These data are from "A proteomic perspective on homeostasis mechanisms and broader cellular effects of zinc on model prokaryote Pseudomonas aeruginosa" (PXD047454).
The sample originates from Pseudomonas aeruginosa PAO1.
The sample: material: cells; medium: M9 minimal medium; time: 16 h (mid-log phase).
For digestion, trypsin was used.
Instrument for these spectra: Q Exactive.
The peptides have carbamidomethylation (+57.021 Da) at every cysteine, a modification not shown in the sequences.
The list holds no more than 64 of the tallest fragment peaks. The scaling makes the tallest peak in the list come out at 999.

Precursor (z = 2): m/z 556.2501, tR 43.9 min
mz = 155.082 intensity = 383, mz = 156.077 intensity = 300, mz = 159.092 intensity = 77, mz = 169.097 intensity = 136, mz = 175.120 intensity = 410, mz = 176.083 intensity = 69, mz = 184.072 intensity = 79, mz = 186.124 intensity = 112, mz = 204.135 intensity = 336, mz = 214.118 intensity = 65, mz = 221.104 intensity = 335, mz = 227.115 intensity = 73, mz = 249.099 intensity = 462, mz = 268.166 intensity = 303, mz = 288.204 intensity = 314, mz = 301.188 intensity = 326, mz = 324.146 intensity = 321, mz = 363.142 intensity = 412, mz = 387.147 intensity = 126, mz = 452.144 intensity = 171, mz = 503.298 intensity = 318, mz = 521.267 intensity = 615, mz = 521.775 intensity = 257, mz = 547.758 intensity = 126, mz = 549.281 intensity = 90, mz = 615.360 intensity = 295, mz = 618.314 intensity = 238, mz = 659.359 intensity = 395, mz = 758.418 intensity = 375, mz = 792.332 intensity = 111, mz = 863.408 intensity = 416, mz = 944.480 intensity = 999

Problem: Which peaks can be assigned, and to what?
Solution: y1 +R 175.120 | y4 +LSQ 503.298 | y7 +NMD 863.408 | b2 +[Gln->pyro-Glu]-QH 249.099 | b3 +N 363.142 | a2 221.104

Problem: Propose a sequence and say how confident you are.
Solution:
* [Gln->pyro-Glu]-QHNMDLSQR - secure, 99%

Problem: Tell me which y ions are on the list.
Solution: y1, y4 and y7.

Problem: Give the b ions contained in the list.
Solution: b2 and b3.

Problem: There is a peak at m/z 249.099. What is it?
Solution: For m/z 249.099, the assignment is b2: the first 2 residues (QH), charge 1+.

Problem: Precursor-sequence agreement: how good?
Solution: With a calculated m/z of 556.2511, the error comes to -1.8 ppm.